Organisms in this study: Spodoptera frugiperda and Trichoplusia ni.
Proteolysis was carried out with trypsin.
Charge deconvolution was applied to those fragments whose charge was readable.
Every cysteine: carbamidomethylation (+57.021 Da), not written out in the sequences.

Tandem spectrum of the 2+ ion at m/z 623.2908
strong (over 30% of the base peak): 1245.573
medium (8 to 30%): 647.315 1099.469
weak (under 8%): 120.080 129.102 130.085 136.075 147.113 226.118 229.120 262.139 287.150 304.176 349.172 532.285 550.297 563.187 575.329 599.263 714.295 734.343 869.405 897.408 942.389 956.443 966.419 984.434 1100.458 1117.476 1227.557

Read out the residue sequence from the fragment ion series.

The 2+ precursor at m/z 623.2908 corresponds to a neutral mass of 1244.567 Da.

y series, reading in from the C-terminus, initial value water plus a proton (19.018):
y1 147.113: +128.095 = K
y2 262.139: +115.026 = D
y3 349.172: +87.033 = S
y5 599.263: +250.091 = a mass that would fit S + Y
y6 714.295: +115.032 = a mass that would fit D
y8 942.389: +228.094 = a mass that would fit D + L/I, or E + V, or M + P, or N + N
MH+ exceeds the last y ion by 303.19, corresponding to a mass that would fit F + R

Starting from a proton (1.007), the b series reads from the N-terminus:
b2 304.176: +303.169 = a mass that would fit F + R
b4 532.285: +228.109 = a mass that would fit D + L/I, or E + V, or M + P
b5 647.315: +115.030 = a mass that would fit D
b6 734.343: +87.028 = S
b7 897.408: +163.065 = Y
b8 984.434: +87.026 = S
b9 1099.469: +115.035 = D
Beyond the last b ion, up to the whole peptide (MH+, less water): 128.09 = K

That gives [gap 303.169][gap 228.109][gap 115.030]SYSDK; these steps do not settle the rest.

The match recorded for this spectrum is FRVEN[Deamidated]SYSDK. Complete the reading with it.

303.169: FR, 303.170 by calculation
228.109: VE, 228.111 by calculation
115.030: N[Deamidated], 115.027 by calculation
Total: 1244.567 Da calculated, 1244.567 Da from the precursor.

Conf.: very strong
Peaks accounted for: 120.080 F immonium, 129.102 y1-H2O+, 130.085 y1-NH3+, 136.075 Y immonium, 147.113 y1+, 229.120 VE internal, 262.139 y2+, 287.150 b2-NH3+, 304.176 b2+, 349.172 y3+, 532.285 b4+, 599.263 y5+, 647.315 b5+, 714.295 y6+, 734.343 b6+, 897.408 b7+, 942.389 y8+, 956.443 a8+, 966.419 b8-H2O+, 984.434 b8+, 1099.469 b9+, 1245.573 parent+